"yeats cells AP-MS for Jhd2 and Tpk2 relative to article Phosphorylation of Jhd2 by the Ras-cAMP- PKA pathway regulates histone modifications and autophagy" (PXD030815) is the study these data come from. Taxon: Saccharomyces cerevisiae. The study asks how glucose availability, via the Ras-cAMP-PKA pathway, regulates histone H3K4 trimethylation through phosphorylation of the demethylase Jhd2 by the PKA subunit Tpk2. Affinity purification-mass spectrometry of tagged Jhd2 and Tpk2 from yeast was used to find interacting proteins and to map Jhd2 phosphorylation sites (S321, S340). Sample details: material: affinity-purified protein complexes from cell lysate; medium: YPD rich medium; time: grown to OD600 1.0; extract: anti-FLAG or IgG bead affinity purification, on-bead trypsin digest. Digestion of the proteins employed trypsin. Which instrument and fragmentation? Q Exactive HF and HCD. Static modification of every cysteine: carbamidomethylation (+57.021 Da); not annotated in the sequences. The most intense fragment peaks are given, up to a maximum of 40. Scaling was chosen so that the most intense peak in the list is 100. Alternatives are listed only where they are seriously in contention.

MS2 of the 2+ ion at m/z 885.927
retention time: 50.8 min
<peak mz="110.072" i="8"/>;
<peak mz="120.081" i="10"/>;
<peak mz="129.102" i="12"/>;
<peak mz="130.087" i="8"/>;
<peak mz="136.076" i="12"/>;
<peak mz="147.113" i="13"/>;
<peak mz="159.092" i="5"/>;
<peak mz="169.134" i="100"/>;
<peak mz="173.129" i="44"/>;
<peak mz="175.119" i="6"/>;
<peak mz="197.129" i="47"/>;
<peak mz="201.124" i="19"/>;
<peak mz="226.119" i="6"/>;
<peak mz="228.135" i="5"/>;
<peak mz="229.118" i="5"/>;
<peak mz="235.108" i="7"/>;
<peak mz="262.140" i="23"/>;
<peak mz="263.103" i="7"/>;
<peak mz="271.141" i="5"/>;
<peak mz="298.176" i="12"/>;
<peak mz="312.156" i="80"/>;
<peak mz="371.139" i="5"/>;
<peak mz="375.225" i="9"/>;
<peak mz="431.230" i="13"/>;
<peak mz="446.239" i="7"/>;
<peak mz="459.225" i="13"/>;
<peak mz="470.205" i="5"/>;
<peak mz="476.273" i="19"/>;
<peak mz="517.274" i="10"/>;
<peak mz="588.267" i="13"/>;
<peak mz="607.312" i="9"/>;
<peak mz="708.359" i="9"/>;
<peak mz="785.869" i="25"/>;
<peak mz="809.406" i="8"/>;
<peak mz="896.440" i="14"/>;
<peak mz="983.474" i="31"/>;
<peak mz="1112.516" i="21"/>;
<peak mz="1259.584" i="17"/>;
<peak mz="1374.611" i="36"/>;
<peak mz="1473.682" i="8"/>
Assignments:
F immonium: 120.081
y1-H2O: 129.102
y1-NH3: 130.087
y1: 147.113
internal-PV-CO: 169.134
a2: 173.129
internal-PV: 197.129
b2: 201.124
internal-ID: 229.118
internal-DF-CO: 235.108
y2: 262.140
internal-DF: 263.103
b3: 298.176
internal-PVD: 312.156
y3: 375.225
internal-PVDF: 459.225
y4: 476.273
internal-PVDFE: 588.267
y5: 607.312
y6: 708.359
y14++: 785.869
y7: 809.406
y8: 896.440
y9: 983.474
y10: 1112.516
y11: 1259.584
y12: 1374.611
y13: 1473.682
Potential peptides:
  SLPVDFESSTTMTIDK	0.99
Matched intensity: 88%
From protein: DNA-directed RNA polymerase I subunit RPA34 (RPA34, P47006)
Order taken from the database: S1-L2